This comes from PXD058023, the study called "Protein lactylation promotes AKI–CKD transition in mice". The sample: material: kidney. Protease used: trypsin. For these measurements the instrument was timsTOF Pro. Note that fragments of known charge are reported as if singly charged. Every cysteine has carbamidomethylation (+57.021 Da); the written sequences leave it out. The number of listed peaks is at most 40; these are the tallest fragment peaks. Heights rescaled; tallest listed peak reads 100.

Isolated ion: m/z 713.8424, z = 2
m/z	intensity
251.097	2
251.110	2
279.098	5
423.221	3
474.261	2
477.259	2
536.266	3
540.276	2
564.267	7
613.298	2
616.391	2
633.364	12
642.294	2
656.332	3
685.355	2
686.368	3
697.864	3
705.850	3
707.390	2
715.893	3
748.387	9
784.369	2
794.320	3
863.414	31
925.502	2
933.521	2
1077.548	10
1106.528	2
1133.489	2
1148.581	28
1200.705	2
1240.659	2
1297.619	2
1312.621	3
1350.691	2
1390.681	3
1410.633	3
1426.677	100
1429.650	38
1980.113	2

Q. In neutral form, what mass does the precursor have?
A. The value is 1425.670 Da, the product of (m/z − 1.00728) and 2.

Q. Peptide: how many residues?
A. It has 11 residues.

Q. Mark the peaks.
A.
* 279.098 = b2
* 423.221 = y3
* 564.267 = b4
* 633.364 = y5
* 656.332 = y10^2
* 748.387 = y6
* 794.320 = b6
* 863.414 = y7
* 1077.548 = y8
* 1133.489 = b9
* 1148.581 = y9
* 1426.677 = precursor

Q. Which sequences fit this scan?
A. {"DYAK[hydroxyisobutyryl]DDPLEFK": "fairly confident, 90%"}

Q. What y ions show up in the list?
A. y3, y5, y6, y7, y8, y9 and y10.